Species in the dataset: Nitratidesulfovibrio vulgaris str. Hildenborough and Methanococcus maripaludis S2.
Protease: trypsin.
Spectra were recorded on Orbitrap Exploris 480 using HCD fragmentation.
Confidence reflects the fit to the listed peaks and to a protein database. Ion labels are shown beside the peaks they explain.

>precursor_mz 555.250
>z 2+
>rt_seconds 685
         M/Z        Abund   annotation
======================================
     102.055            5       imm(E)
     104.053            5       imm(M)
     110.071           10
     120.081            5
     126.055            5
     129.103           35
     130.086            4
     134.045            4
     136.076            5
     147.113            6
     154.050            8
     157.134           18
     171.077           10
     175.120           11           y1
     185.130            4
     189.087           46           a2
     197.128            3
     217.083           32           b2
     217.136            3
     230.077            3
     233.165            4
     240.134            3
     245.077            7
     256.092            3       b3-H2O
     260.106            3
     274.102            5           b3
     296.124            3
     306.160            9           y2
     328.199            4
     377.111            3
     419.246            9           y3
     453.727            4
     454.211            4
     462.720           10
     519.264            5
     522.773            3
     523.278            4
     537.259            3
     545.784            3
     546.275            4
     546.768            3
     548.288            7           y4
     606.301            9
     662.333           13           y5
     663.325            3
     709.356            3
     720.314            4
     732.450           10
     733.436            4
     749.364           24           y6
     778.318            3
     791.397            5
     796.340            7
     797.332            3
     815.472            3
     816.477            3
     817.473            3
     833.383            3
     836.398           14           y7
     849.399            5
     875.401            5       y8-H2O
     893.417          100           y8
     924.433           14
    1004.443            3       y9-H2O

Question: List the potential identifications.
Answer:
* SEGSSNEIMR, high

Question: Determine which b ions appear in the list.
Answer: b2 and b3.